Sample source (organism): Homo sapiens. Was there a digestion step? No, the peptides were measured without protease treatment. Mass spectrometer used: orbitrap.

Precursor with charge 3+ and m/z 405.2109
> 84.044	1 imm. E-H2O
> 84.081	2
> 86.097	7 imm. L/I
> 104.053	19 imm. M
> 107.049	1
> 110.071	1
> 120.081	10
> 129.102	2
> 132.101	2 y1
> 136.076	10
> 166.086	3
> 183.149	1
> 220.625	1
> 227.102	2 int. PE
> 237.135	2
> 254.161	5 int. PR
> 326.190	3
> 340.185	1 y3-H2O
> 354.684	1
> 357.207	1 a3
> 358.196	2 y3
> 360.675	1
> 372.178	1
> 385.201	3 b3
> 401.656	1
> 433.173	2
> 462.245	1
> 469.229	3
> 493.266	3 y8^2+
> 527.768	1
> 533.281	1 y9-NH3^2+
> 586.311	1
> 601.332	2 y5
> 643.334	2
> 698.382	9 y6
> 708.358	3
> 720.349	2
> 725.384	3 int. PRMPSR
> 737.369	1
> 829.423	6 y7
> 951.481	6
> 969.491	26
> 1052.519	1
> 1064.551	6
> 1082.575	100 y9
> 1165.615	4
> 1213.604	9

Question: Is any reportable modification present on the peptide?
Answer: Nope.

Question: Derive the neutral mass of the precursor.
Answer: Applying (m/z − 1.00728) × 3 yields 1212.611 Da.

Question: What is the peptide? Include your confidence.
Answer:
- MPRMPSRPEL (prob. 0.99)

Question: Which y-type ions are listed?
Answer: y1, y3, y5, y6, y7, y8 and y9.

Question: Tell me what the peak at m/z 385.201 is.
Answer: It is b3 at m/z 385.201: the first 3 residues (MPR), charge 1+.

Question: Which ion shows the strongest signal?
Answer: For m/z 1082.575, the assignment is y9: the last 9 residues (PRMPSRPEL), charge 1+.

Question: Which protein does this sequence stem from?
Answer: Apoptosis-stimulating of p53 protein 2 (TP53BP2, Q13625), residues 356 to 365.